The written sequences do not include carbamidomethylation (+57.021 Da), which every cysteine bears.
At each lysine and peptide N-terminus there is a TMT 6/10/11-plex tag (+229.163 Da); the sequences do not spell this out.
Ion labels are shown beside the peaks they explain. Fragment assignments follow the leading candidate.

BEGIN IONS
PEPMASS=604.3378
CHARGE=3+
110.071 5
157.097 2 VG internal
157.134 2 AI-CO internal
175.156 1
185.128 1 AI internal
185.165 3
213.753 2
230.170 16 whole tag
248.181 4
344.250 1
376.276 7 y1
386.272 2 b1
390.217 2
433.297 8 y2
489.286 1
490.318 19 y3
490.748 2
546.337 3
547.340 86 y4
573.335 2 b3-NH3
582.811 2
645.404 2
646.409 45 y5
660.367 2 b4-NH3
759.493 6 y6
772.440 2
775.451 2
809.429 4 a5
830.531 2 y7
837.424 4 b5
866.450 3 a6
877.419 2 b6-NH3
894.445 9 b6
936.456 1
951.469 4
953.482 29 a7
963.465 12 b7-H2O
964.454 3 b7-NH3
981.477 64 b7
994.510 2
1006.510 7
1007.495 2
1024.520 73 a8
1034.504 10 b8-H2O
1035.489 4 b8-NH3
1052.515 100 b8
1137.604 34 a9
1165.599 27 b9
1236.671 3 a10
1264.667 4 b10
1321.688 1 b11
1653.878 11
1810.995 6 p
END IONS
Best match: RGFSCGSAIVGGGK [almost certain]
Formula: C72[13C]8H133N21[15N]2O22S
Theoretical neutral mass: 1809.9925 Da
Intensity explained: 91%
Bond coverage: 10 of 13
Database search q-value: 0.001
Source protein: Keratin, type II cytoskeletal 4 (KRT4, P19013)
Cleavage: one end was not made by the enzyme
Stretches of unproven order: G2-C5

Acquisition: Species sampled: Homo sapiens. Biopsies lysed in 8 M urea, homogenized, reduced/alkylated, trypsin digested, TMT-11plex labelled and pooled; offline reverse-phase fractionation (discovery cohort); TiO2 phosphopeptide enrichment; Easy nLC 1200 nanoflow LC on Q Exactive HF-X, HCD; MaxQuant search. Conditions of this sample: material: esophageal biopsy; multiplexed: Barrett's esophagus, paired adjacent normal and non-Barrett's control biopsies. Protein cleavage by trypsin. Instrument of acquisition: Q Exactive HF-X. Note that fragments of known charge are reported as if singly charged.